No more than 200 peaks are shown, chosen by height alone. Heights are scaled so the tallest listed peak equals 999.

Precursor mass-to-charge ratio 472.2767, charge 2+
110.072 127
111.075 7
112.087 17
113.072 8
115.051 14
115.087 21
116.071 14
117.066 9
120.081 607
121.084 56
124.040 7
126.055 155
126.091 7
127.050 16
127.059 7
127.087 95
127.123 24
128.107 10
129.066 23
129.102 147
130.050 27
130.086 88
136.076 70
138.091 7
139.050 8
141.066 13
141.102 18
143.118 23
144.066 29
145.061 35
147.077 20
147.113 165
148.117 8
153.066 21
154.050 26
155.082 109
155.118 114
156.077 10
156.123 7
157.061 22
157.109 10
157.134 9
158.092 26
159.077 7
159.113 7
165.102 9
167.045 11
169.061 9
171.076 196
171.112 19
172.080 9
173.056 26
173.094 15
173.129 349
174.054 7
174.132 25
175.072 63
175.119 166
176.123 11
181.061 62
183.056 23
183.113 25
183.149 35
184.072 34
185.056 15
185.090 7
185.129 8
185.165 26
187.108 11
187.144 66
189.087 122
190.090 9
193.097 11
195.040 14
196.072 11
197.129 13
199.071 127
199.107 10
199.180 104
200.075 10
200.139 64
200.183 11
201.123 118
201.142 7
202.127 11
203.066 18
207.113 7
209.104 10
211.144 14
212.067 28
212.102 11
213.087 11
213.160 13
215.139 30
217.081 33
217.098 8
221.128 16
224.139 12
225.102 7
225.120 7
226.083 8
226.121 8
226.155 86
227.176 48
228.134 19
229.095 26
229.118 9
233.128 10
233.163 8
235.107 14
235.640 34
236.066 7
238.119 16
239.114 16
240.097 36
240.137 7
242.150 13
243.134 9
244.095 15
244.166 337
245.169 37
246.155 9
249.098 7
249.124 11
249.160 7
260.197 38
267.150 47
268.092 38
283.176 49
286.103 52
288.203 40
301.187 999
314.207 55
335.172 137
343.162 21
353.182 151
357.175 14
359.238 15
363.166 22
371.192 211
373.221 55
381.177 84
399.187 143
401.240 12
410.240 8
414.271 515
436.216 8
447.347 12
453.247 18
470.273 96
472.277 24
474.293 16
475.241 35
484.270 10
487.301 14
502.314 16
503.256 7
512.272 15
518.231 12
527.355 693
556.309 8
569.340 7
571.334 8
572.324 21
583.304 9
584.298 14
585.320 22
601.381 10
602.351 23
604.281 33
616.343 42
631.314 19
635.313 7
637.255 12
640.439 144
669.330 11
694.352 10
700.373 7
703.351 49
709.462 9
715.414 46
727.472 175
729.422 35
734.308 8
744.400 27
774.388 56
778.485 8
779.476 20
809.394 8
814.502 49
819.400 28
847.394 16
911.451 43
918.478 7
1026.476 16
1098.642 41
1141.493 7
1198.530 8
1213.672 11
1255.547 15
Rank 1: ESSIIIGPK 99%
Error: +0.3 ppm; Cleavages seen: 8 of 8; Neutral mass: 942.539 Da; Stretches of unproven order: none
Fragment assignments: internal GP-CO = 127.09; y1-H2O+ = 129.10; y1-NH3+ = 130.09; internal IG-CO = 143.12; internal SS-CO = 147.08; y1+ = 147.11; y1+ isotope = 148.12; internal GP = 155.08; internal SS-H2O = 157.06; internal IG = 171.11; internal SI-CO = 173.13; internal SI-CO isotope = 174.13; internal SS = 175.07; internal SI-H2O = 183.11; a2+ = 189.09; a2+ isotope = 190.09; b2-H2O+ = 199.07; internal II-CO = 199.18; b2-H2O+ isotope = 200.08; internal II-CO isotope = 200.18; internal SI = 201.12; internal SI isotope = 202.13; b2+ = 217.08; y2-H2O+ = 226.16; internal II = 227.18; y2+ = 244.17; y2+ isotope = 245.17; y3-H2O+ = 283.18; b3-H2O+ = 286.10; y3+ = 301.19; internal SII = 314.21; b4-H2O+ = 399.19; internal SSII = 401.24; y4+ = 414.27; parent++ = 472.28; b5-H2O+ = 512.27; y5+ = 527.36; y6+ = 640.44; y7-H2O+ = 709.46; y7+ = 727.47; y8+ = 814.50

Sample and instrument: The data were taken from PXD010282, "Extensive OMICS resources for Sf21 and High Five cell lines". The study's record names Spodoptera frugiperda and Trichoplusia ni. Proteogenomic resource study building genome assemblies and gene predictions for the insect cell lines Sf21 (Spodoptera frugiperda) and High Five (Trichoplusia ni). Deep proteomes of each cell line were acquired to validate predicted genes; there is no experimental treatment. Protease: trypsin. Charge deconvolution was applied to those fragments whose charge was readable.